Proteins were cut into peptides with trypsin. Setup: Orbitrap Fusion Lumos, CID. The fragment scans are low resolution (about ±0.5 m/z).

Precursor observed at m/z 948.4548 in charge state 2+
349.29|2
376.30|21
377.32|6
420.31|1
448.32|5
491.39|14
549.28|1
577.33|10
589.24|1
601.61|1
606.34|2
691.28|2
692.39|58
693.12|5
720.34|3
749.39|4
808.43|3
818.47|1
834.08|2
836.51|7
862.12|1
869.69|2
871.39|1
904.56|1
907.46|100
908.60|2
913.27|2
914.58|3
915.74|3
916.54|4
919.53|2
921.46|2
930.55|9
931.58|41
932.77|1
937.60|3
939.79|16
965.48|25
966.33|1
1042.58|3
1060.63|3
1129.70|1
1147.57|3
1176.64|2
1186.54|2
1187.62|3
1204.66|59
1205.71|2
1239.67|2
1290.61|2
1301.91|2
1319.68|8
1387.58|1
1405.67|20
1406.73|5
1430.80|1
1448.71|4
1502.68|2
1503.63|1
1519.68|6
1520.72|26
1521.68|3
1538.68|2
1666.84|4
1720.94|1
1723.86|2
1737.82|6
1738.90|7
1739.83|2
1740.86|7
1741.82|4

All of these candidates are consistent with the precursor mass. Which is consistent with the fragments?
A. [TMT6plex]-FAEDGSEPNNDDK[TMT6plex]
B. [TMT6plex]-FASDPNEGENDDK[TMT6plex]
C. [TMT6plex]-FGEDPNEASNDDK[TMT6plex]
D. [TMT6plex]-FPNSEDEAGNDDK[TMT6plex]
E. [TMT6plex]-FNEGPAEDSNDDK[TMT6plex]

Pick A, [TMT6plex]-FAEDGSEPNNDDK[TMT6plex]. How many b and y ions does each candidate match? 22 for A, 12 for B, 10 for C, 11 for D and 10 for E.

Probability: 99%
Peak identities: {"349.29": "a1", "376.30": "y1", "377.32": "b1", "420.31": "a2", "448.32": "b2", "491.39": "y2", "577.33": "b3", "692.39": "b4", "720.34": "y4", "749.39": "b5", "808.43": "a6", "818.47": "b6-H2O", "836.51": "b6", "914.58": "y6-NH3", "931.58": "y6", "932.77": "y6+i", "937.60": "a7", "939.79": "prec-H2O(2+)", "965.48": "b7", "966.33": "b7+i", "1042.58": "y7-H2O", "1060.63": "y7", "1147.57": "y8", "1176.64": "b9", "1187.62": "y9-NH3", "1204.66": "y9", "1205.71": "y9+i", "1290.61": "b10", "1319.68": "y10", "1405.67": "b11", "1406.73": "b11+i", "1448.71": "y11", "1519.68": "y12", "1520.72": "b12", "1521.68": "b12+i"}